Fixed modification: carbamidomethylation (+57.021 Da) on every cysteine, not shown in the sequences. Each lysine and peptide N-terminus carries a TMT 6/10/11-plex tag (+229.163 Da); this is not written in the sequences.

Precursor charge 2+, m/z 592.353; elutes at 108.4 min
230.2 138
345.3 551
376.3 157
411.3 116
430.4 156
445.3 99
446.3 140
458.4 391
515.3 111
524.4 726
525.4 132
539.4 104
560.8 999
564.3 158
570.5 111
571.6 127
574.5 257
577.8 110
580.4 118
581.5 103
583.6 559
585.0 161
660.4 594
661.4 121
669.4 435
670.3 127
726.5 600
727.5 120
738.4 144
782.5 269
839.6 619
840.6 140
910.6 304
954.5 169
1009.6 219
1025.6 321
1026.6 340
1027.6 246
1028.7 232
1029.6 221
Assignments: [(345.3, "b1"), (430.4, "a2"), (458.4, "b2"), (515.3, "y4"), (583.6, "precursor-H2O 2+"), (669.4, "b4"), (670.3, "b4 13C"), (726.5, "y6"), (727.5, "y6 13C"), (782.5, "b5"), (839.6, "y7"), (840.6, "y7 13C"), (910.6, "b6"), (1009.6, "b7")]
Leading candidate: DLPNIQVR (0.99)
Modifications: only the fixed ones
Elemental formula: C49[13C]4H91N14[15N]O15
Matched intensity: 43%
Protein match: DNA (cytosine-5)-methyltransferase 1 (Dnmt1, P13864)
Protein positions: 1441-1448
Protein's organism: Mus musculus
Neutral mass: 1182.691 Da

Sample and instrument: This sample is of Mus musculus origin. Proteins were digested with trypsin. Spectra from Orbitrap Fusion Lumos, fragmentation method CID. MS2 resolution: low (0.5 m/z tolerance).